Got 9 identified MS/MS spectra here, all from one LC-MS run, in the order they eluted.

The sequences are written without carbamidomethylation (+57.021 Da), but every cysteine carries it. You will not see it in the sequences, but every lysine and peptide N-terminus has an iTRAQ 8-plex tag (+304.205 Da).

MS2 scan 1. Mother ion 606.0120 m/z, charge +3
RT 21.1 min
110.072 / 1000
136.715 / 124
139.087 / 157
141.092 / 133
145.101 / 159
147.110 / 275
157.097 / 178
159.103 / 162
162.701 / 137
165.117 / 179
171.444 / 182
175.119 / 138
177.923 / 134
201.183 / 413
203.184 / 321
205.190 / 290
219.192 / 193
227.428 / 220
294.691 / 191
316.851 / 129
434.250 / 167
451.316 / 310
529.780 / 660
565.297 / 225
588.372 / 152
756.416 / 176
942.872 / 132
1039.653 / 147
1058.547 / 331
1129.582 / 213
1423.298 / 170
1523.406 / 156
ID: EAGRAPGDAVHK
Estimated confidence: 0.90
Elemental formula: C64[13C]14H130N24[15N]2O23
Calculated mass: 1815.0213 Da
Bond coverage: 5 of 11
Annotation: 110.072 (imm. H); 529.780 (b8^2+); 1058.547 (b8); 451.316 (y1); 565.297 (b9^2+); 1129.582 (b9); 294.691 (y2^2+); 434.250 (b1); 588.372 (y2)

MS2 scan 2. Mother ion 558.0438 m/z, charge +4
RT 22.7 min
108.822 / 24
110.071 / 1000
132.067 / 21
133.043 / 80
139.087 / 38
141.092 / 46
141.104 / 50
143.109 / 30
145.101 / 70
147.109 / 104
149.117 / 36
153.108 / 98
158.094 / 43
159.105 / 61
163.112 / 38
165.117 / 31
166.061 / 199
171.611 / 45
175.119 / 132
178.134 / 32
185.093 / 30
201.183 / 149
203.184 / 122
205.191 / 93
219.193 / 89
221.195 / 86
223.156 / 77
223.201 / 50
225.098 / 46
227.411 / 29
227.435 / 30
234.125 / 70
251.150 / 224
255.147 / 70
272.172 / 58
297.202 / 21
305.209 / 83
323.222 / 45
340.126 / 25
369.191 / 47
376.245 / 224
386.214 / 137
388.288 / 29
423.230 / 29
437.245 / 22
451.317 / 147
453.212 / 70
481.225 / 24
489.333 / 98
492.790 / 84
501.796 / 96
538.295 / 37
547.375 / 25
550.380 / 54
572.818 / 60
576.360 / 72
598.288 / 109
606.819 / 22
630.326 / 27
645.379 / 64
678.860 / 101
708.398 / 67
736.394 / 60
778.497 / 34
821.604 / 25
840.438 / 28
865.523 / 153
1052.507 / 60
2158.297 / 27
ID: ALSCHPDKNPDNPR
Estimated confidence: 0.99
Elemental formula: C80[13C]14H153N29[15N]2O29S
Calculated mass: 2228.1582 Da
Bond coverage: 11 of 13
Annotation: 110.071 (imm. H); 376.245 (b1); 386.214 (y3); 175.119 (y1); 598.288 (y5); 678.860 (y9^2+); 489.333 (b2); 305.209 (tag ion); 133.043 (imm. C(cam)); 576.360 (b3); 255.147 (y2-NH3); 708.398 (a4); 572.818 (y7^2+); 736.394 (b4); 272.172 (y2); 369.191 (y3-NH3); 158.094 (y1-NH3); 630.326 (y8^2+)

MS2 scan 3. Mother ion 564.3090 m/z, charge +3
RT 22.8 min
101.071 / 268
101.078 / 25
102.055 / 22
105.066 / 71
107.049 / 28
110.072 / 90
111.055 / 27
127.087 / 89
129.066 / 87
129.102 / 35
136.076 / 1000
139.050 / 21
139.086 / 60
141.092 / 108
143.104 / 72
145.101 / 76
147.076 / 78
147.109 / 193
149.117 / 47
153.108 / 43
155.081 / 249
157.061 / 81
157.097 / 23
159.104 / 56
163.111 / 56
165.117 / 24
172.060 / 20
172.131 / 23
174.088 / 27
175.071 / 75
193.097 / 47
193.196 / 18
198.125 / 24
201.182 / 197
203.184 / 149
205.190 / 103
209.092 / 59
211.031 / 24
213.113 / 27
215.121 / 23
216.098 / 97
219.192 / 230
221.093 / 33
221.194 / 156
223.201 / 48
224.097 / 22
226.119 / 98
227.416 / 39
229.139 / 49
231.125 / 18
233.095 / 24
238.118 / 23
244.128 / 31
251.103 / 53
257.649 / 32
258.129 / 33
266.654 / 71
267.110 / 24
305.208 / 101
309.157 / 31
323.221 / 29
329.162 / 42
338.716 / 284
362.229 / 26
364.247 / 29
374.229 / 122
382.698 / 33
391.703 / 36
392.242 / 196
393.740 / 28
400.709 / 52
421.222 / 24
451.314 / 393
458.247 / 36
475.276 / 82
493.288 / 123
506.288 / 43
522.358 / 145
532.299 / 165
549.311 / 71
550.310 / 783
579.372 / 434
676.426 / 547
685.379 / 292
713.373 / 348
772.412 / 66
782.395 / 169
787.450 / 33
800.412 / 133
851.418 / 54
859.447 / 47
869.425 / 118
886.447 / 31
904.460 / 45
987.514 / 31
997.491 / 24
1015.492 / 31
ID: STGYSSQPGAK
Estimated confidence: 0.99
Elemental formula: C59[13C]14H119N19[15N]2O24
Calculated mass: 1689.9147 Da
Bond coverage: 7 of 10
Annotation: 136.076 (imm. Y); 550.310 (b3); 676.426 (y4); 579.372 (y3); 451.314 (y1); 713.373 (b4); 685.379 (a4); 338.716 (y4^2+); 101.071 (imm. Q); 155.081 (int(PG)); 392.242 (b1); 782.395 (b5-H2O); 532.299 (b3-H2O); 493.288 (b2); 869.425 (b6-H2O); 305.208 (tag ion); 226.119 (int(QP)); 216.098 (int(SQ)); 127.087 (int(PG-CO)); 129.066 (int(GA)); 475.276 (b2-H2O); 157.061 (int(SS-H2O)); 147.076 (int(SS-CO)); 175.071 (int(SS)); 251.103 (int(YS)); 193.097 (int(GY-CO)); 221.093 (int(GY)); 787.450 (y5-NH3); 1015.492 (b7); 364.247 (a1); 997.491 (b7-H2O)

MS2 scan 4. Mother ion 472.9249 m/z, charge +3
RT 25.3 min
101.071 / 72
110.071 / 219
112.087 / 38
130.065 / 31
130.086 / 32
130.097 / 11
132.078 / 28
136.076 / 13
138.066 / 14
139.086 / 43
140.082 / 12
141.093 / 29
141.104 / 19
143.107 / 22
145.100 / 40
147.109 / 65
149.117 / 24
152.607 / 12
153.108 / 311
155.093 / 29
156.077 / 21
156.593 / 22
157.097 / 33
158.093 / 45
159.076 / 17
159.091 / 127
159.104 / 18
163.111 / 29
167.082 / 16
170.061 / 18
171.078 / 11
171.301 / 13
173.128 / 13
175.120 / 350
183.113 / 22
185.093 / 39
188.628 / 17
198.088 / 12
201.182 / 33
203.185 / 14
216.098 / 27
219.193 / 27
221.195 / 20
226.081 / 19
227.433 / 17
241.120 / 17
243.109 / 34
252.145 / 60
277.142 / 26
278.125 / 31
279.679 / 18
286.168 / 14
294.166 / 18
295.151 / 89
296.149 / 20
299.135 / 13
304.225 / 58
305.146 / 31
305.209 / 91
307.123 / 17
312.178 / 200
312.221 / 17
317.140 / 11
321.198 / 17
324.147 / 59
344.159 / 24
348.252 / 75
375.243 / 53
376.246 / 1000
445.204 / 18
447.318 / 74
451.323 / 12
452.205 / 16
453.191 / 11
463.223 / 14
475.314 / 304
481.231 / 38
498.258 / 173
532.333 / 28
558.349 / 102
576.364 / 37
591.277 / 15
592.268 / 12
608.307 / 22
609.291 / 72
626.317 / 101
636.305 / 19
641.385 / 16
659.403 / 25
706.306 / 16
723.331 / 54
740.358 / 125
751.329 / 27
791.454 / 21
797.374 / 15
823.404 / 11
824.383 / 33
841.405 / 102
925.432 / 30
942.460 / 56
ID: AVTTNQWHR
Estimated confidence: 0.99
Elemental formula: C55[13C]7H97N20[15N]O17
Calculated mass: 1415.7577 Da
Bond coverage: 8 of 8
Annotation: 376.246 (b1); 175.120 (y1); 475.314 (b2); 110.071 (imm. H); 312.178 (y2); 498.258 (y3); 159.091 (imm. W); 740.358 (y5); 841.405 (y6); 558.349 (b3-H2O); 626.317 (y4); 295.151 (y2-NH3); 348.252 (a1); 447.318 (a2); 101.071 (imm. Q); 609.291 (y4-NH3); 324.147 (int(WH)); 942.460 (y7); 723.331 (y5-NH3); 158.093 (y1-NH3); 481.231 (y3-NH3); 112.087 (imm. R-NH3); 576.364 (b3); 243.109 (int(NQ)); 824.383 (y6-NH3); 305.146 (y4-NH3^2+); 925.432 (y7-NH3); 216.098 (int(TN)); 659.403 (b4-H2O); 344.159 (int(TNQ)); 608.307 (y4-H2O); 156.593 (y2^2+); 791.454 (b5); 296.149 (int(WH-CO)); 294.166 (y2-H2O); 445.204 (int(TTNQ)); 241.120 (y3-NH3^2+); 452.205 (int(QWH)); 463.223 (y7-NH3^2+); 198.088 (int(TN-H2O)); 823.404 (y6-H2O)

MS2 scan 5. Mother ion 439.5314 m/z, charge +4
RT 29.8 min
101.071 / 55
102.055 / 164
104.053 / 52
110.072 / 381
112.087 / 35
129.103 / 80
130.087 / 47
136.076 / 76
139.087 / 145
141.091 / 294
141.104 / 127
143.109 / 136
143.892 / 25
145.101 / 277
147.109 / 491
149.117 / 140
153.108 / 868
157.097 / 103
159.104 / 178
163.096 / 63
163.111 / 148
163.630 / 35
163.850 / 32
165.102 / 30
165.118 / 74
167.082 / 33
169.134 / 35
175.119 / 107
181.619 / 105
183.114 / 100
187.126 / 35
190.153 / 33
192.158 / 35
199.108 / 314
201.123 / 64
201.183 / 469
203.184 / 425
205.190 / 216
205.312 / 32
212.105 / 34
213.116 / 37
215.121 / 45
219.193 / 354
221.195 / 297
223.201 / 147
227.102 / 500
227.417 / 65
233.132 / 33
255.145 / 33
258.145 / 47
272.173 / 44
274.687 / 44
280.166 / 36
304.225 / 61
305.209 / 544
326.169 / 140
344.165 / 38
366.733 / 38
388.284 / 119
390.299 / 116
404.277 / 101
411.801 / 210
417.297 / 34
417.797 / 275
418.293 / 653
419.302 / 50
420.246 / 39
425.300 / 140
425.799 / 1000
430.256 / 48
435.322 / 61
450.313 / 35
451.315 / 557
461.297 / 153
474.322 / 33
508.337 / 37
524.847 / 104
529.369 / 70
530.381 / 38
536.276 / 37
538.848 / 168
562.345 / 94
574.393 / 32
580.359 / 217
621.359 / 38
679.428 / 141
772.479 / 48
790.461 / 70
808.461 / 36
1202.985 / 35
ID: LKPEVEK
Estimated confidence: 0.99
Elemental formula: C59[13C]21H139N18[15N]3O21
Calculated mass: 1754.1070 Da
Bond coverage: 6 of 6
Annotation: 425.799 (b2^2+); 418.293 (b1); 451.315 (y1); 305.209 (tag ion); 580.359 (y2); 538.848 (b4^2+); 102.055 (imm. E); 679.428 (y3); 326.169 (int(PEV)); 390.299 (a1); 562.345 (y2-H2O); 790.461 (y4-H2O); 808.461 (y4); 474.322 (b3^2+)

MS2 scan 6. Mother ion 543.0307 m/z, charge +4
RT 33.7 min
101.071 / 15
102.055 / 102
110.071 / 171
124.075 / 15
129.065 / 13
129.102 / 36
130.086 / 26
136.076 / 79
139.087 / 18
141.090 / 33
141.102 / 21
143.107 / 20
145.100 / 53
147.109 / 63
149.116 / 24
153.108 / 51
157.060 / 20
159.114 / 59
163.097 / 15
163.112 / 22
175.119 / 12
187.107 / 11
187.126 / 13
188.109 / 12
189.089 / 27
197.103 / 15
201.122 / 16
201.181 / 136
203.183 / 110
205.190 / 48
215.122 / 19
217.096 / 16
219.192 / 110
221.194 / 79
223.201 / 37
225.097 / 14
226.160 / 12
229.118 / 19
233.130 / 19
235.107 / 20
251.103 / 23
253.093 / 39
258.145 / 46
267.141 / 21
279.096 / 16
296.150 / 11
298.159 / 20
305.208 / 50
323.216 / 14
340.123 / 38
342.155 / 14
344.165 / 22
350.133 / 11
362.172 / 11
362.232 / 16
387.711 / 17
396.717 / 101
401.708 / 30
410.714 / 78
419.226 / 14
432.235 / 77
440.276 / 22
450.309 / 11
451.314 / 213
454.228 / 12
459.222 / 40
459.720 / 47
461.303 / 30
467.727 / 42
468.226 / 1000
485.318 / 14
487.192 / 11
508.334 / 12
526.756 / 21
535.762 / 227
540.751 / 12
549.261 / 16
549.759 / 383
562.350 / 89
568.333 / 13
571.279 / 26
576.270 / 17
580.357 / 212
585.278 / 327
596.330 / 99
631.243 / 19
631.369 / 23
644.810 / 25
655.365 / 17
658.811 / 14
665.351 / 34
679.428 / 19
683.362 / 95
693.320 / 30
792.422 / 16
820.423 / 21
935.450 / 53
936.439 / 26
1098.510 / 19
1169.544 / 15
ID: YQSHDYAFSSVEK
Estimated confidence: 0.99
Elemental formula: C84[13C]14H145N23[15N]2O30
Calculated mass: 2168.1000 Da
Bond coverage: 10 of 12
Annotation: 468.226 (b5^2+); 549.759 (b6^2+); 585.278 (b7^2+); 451.314 (y1); 580.357 (y2); 110.071 (imm. H); 102.055 (imm. E); 596.330 (b2); 683.362 (b3); 562.350 (y2-H2O); 136.076 (imm. Y); 410.714 (b4^2+); 935.450 (b5); 305.208 (tag ion); 459.720 (b5-NH3^2+); 459.222 (b5-H2O^2+); 253.093 (int(HD)); 340.123 (int(SHD)); 665.351 (b3-H2O); 401.708 (b4-H2O^2+); 693.320 (b9-H2O^2+); 251.103 (int(DY-CO)); 440.276 (a1); 820.423 (b4); 235.107 (int(YA)); 679.428 (y3); 1098.510 (b6); 229.118 (int(VE)); 655.365 (a3); 576.270 (b7-H2O^2+); 279.096 (int(DY)); 792.422 (a4); 201.122 (int(VE-CO)); 101.071 (imm. Q); 1169.544 (b7); 197.103 (int(SH-CO)); 225.097 (int(SH)); 658.811 (b8^2+); 568.333 (a2); 540.751 (b6-H2O^2+); 226.160 (y1^2+); 350.133 (int(DYA)); 487.192 (int(HDYA)); 187.107 (int(SV))

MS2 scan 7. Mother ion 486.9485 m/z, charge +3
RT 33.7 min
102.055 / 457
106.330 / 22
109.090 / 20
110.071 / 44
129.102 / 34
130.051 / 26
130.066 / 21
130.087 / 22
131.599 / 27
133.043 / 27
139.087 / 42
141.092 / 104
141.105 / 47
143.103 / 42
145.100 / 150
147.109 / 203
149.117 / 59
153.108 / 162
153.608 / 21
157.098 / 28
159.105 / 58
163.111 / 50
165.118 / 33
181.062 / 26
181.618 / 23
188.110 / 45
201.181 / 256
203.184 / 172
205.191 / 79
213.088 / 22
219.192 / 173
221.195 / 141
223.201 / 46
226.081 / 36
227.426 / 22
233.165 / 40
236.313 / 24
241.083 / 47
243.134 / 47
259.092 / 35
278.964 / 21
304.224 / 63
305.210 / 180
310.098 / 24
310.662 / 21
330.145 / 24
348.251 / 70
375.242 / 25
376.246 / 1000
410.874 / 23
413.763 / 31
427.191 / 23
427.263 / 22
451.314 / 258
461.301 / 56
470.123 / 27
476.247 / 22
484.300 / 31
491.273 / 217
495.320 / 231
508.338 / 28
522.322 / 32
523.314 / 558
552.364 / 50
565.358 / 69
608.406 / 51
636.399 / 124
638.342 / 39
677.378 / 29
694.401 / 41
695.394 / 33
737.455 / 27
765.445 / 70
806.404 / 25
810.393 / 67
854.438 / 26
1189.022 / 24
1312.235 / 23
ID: AFLEENK
Estimated confidence: 0.98
Elemental formula: C52[13C]14H107N15[15N]2O19
Calculated mass: 1457.8340 Da
Bond coverage: 6 of 6
Annotation: 376.246 (b1); 523.314 (b2); 102.055 (imm. E); 451.314 (y1); 495.320 (a2); 305.210 (tag ion); 636.399 (b3); 348.251 (a1); 765.445 (b4); 565.358 (y2); 608.406 (a3); 694.401 (y3); 677.378 (y3-NH3); 806.404 (y4-NH3)

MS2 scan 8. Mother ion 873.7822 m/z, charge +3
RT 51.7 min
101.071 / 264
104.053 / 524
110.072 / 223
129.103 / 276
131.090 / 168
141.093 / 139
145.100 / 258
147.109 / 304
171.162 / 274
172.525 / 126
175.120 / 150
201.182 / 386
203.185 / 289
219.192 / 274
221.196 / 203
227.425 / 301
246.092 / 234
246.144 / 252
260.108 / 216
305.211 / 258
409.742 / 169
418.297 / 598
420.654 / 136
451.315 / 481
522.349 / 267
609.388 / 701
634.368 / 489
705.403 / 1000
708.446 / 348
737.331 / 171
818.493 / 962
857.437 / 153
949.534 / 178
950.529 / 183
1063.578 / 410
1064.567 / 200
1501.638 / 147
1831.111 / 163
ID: ISEAIMNMQENSMQVSAK
Estimated confidence: 0.99
Elemental formula: C95[13C]14H187N29[15N]2O36S3
Calculated mass: 2618.3328 Da
Bond coverage: 10 of 17
Annotation: 705.403 (b4); 818.493 (b5); 609.388 (y3); 418.297 (b1); 104.053 (imm. M); 634.368 (b3); 451.315 (y1); 1063.578 (b7); 708.446 (y4); 522.349 (y2); 101.071 (imm. Q); 305.211 (tag ion); 246.092 (int(MN)); 260.108 (int(MQ)); 950.529 (y6-NH3); 949.534 (b6)

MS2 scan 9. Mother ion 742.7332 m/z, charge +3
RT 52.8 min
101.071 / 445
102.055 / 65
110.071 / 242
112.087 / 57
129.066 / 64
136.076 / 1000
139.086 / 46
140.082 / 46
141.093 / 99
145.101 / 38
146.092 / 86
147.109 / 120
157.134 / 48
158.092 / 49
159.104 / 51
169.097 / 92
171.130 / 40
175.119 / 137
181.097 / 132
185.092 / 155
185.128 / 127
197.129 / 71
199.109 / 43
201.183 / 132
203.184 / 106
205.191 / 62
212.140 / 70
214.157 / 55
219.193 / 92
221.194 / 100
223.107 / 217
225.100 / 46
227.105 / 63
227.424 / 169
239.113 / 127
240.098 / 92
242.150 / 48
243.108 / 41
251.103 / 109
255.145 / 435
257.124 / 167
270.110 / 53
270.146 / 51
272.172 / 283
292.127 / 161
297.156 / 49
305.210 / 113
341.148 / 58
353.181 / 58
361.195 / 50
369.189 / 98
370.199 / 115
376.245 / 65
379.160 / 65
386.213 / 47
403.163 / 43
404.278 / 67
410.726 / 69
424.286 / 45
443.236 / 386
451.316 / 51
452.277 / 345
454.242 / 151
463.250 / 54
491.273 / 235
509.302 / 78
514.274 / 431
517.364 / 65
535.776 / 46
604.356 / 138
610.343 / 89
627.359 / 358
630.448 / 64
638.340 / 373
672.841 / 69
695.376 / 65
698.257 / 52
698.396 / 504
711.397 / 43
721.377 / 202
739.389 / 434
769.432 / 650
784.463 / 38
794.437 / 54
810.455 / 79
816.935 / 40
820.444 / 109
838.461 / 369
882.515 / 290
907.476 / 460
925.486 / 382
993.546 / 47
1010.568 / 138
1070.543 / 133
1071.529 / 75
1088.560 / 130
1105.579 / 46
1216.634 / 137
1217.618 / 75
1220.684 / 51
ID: FGETVSYQQLAALAGNPR
Estimated confidence: 0.99
Elemental formula: C92[13C]7H156N27[15N]O30
Calculated mass: 2225.1747 Da
Bond coverage: 17 of 17
Annotation: 136.076 (imm. Y); 769.432 (y8); 698.396 (y7); 907.476 (b6-H2O); 101.071 (imm. Q); 255.145 (y2-NH3); 739.389 (b4); 514.274 (y5); 443.236 (y4); 925.486 (b6); 638.340 (b3); 838.461 (b5); 627.359 (y6); 452.277 (b1); 882.515 (y9); 272.172 (y2); 223.107 (int(SY-CO)); 721.377 (b4-H2O); 257.124 (int(QQ)); 292.127 (int(YQ)); 1010.568 (y10); 175.119 (y1); 1216.634 (b8); 1070.543 (b7-H2O); 1088.560 (b7); 185.128 (int(LA)); 305.210 (tag ion); 820.444 (b5-H2O); 251.103 (int(SY)); 369.189 (y3-NH3); 610.343 (a3); 509.302 (b2); 379.160 (int(SYQ)); 102.055 (imm. E); 129.066 (int(AG)); 112.087 (imm. R-NH3); 214.157 (int(QL-CO)); 158.092 (y1-NH3); 157.134 (int(LA-CO)); 242.150 (int(QL)); 386.213 (y3); 993.546 (y10-NH3); 424.286 (a1); 711.397 (a4); 243.108 (int(AGN))

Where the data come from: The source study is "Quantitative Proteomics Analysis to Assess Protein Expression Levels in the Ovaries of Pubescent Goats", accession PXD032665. The sample was prepared from Capra hircus. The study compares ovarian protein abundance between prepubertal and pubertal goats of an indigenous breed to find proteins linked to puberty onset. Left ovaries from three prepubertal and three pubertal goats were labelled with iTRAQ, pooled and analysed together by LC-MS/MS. Sample conditions: strain: Anhui white goat; material: ovary; itraq mix: prepubertal and pubertal ovaries. The peptides result from digestion with trypsin. The experiment used Q Exactive HF as its mass spectrometer.